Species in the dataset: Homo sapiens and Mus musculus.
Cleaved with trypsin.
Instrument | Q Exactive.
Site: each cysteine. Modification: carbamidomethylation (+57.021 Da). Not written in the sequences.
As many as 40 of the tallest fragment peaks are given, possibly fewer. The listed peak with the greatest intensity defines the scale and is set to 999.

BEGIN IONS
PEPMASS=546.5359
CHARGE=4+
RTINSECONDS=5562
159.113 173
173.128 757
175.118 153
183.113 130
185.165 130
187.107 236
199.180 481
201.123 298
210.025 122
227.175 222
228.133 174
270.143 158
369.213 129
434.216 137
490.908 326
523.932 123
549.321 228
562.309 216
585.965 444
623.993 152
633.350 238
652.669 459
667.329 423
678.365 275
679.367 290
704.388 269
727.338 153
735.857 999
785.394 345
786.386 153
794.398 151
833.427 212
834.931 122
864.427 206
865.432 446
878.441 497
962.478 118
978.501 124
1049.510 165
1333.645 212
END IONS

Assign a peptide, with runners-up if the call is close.
#1 AGVSISVVHGNLSEEAAKQMR - 99%

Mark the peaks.
159.113 int VS-CO, 173.128 int SI-CO, 175.118 y1, 183.113 int SI-H2O, 187.107 int VS, 201.123 int SI, 228.133 b3, 434.216 y3, 490.908 y13^3+, 523.932 y14^3+, 562.309 y4, 585.965 y16^3+, 633.350 y5, 652.669 y18^3+, 667.329 y12^2+, 704.388 y6, 727.338 y13-NH3^2+, 735.857 y13^2+, 785.394 y14^2+, 833.427 y7, 834.931 y15^2+, 878.441 y16^2+, 962.478 y8, 978.501 y18^2+, 1049.510 y9, 1333.645 y12

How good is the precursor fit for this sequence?
By calculation the m/z is 546.5364, which means an error of -0.9 ppm.

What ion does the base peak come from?
m/z 735.857: y13^2+, the last 13 residues (HGNLSEEAAKQMR), charge 2+.

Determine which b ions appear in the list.
b3.

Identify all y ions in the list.
y1, y3, y4, y5, y6, y7, y8, y9, y12, y13, y14, y15, y16 and y18.